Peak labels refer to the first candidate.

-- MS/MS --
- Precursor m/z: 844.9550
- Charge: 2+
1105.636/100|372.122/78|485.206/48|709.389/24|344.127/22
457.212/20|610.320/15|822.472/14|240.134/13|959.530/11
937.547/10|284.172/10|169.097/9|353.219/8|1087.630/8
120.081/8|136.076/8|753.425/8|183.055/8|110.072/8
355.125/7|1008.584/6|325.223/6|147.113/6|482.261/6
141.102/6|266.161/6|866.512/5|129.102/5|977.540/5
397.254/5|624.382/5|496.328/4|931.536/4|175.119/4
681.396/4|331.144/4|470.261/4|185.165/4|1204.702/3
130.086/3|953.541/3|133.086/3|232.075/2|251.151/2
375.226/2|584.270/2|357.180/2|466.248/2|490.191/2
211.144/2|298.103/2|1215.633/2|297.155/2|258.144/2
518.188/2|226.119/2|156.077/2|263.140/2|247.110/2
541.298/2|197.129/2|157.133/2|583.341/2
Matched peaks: 147.113 -> y(1) | 284.172 -> y(2) | 397.254 -> y(3) | 496.328 -> y(4) | 624.382 -> y(5) | 753.425 -> y(6) | 866.512 -> y(7) | 937.547 -> y(8) | 1008.584 -> y(9) | 1105.636 -> y(10) | 1204.702 -> y(11) | 372.122 -> b(3) | 485.206 -> b(4) | 584.270 -> b(5) | 129.102 -> y(1)-H2O | 130.086 -> y(1)-NH3 | 266.161 -> y(2)-H2O | 1087.630 -> y(10)-H2O | 344.127 -> a(3) | 457.212 -> a(4) | 141.102 -> internal-PA-CO | 169.097 -> internal-PA | 197.129 -> internal-VP | 240.134 -> internal-PAA | 251.151 -> internal-IH | 353.219 -> internal-PAAI | 470.261 -> internal-IEQV | 482.261 -> internal-PAAIE | 610.320 -> internal-PAAIEQ | 110.072 -> imm H
Match: C(pyrocam)DILVPAAIEQVIHK
Chance of being right: 70%
Measured neutral mass: 1687.895 Da

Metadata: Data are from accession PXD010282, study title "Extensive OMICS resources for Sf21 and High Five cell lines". Organisms in this study: Spodoptera frugiperda and Trichoplusia ni. Experimental condition: strain: Sf21; material: cells; extract: tryptic peptides, high pH reversed-phase prefractionated; method: MaxQuant Andromeda peak list, HCD FTMS. The protease here was trypsin. Charge deconvolution was applied to those fragments whose charge was readable.